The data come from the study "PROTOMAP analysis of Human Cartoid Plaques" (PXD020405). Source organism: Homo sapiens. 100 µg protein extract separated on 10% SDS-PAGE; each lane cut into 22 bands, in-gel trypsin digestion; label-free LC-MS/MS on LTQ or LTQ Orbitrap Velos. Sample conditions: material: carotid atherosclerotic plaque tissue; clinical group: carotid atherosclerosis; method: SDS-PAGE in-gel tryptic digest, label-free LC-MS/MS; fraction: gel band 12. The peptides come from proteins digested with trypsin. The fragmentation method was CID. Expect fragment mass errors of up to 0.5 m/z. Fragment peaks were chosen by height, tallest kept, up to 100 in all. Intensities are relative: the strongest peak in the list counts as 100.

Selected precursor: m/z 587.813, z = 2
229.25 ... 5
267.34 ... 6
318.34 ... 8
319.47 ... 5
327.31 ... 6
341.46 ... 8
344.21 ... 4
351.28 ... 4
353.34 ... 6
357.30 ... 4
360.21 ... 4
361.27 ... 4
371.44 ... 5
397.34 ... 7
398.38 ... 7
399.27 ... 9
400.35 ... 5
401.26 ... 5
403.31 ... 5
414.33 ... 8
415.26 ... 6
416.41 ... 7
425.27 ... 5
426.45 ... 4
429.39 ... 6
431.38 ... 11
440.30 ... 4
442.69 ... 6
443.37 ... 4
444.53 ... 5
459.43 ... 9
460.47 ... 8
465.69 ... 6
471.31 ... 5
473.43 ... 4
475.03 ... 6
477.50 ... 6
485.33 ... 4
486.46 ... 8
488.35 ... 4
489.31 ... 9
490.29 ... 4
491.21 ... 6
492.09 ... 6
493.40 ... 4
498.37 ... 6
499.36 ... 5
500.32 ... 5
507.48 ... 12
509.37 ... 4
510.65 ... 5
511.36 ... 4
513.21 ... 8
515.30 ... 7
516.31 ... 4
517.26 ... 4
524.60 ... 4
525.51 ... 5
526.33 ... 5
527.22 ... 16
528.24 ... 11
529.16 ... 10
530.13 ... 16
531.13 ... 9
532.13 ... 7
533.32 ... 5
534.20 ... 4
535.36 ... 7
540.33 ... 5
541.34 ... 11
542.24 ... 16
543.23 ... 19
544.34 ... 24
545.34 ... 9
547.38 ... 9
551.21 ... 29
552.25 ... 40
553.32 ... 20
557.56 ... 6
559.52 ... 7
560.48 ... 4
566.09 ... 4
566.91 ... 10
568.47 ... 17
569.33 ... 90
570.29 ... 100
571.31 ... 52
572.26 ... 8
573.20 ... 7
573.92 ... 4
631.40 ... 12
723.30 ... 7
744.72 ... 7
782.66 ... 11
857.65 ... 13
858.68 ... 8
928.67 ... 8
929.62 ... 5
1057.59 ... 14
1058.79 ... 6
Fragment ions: y3 +RQK (431.38) | b4 (544.34) | y3-NH3 (414.33) | b3-H2O (397.34) | b4-H2O (526.33) | b4-NH3 (527.22) | b5 or y5 (631.40) | b4 13C (545.34)
Rank 1: EREESLRQK
Assignment confidence: uncertain, 40%
Could also be: STEPKSQRNK - outside chance, 10%; another sequence or form - uncertain, 50%
Measured neutral mass: 1173.611 Da